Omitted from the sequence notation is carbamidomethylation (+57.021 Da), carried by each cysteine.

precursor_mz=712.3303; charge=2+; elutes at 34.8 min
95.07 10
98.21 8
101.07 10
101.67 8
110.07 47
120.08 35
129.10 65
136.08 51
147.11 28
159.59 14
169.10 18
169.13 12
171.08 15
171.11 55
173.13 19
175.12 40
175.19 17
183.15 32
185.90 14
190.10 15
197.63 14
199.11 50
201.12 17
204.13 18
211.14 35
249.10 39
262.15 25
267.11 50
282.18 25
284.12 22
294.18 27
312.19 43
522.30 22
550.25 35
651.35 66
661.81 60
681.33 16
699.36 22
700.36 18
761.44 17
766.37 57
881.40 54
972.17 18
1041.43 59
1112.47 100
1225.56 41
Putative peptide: TPLACDDEFISR (99%)
Modifications: only the fixed ones
Formula: C60H94N16O22S
Precursor mass error: +0.8 ppm
Matched intensity: 59%
Bond coverage: 10 of 11
Precursor neutral mass: 1422.646 Da
Residues the ladder does not order: F9-I10
Identified fragments:
m/z 120.08: immonium F
m/z 171.11: a2
m/z 173.13: internal-IS-CO
m/z 175.12: y1
m/z 183.15: internal-PL-CO
m/z 199.11: b2
m/z 201.12: internal-IS
m/z 211.14: internal-PL
m/z 262.15: y2
m/z 282.18: internal-PLA
m/z 294.18: b3-H2O
m/z 312.19: b3
m/z 522.30: y4
m/z 651.35: y5
m/z 661.81: y11++
m/z 766.37: y6
m/z 881.40: y7
m/z 1041.43: y8
m/z 1112.47: y9
m/z 1225.56: y10

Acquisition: The sample analysed here came from Prevotella intermedia ATCC 25611 = DSM 20706. Sample conditions: strain: ATCC 25611; medium: brain-heart infusion and tryptic soy broth with hemin, vitamin K and cysteine; time: 24 h growth. The proteins underwent trypsin digestion. The instrument was Orbitrap Fusion Lumos.